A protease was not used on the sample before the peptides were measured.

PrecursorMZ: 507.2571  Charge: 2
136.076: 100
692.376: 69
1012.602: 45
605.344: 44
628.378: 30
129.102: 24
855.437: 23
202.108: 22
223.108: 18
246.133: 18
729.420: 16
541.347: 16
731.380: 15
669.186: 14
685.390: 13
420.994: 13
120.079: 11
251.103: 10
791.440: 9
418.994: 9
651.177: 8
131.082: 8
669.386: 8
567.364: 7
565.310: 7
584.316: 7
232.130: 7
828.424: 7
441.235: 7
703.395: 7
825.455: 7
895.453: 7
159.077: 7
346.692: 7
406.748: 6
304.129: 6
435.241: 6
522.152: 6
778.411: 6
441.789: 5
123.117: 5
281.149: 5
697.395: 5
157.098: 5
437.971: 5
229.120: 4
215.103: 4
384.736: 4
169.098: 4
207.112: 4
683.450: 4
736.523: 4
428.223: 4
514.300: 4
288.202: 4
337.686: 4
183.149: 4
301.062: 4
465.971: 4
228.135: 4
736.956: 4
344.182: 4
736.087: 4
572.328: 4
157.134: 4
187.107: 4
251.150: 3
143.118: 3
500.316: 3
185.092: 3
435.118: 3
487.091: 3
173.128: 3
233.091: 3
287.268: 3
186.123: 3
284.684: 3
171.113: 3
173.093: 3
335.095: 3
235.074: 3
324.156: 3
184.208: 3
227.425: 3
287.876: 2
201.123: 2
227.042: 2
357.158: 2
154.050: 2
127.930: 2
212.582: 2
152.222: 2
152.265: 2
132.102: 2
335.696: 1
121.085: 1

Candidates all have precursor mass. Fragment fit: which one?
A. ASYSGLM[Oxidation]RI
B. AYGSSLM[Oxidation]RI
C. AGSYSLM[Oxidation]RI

ASYSGLM[Oxidation]RI, listed as A. The counts of b and y ions that match are 9 for A, 3 for B and 3 for C.

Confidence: 0.99
Peak identities: 131.082 is a2; 132.102 is y1; 136.076 is immonium Y; 159.077 is b2; 288.202 is y2; 304.129 is b3-H2O; 337.686 is y6-H2O²⁺; 346.692 is y6²⁺; 428.223 is y7²⁺; 435.241 is y3; 541.347 is y5-CH4SO; 605.344 is y5; 628.378 is y6-CH4SO; 692.376 is y6; 791.440 is y7-CH4SO; 855.437 is y7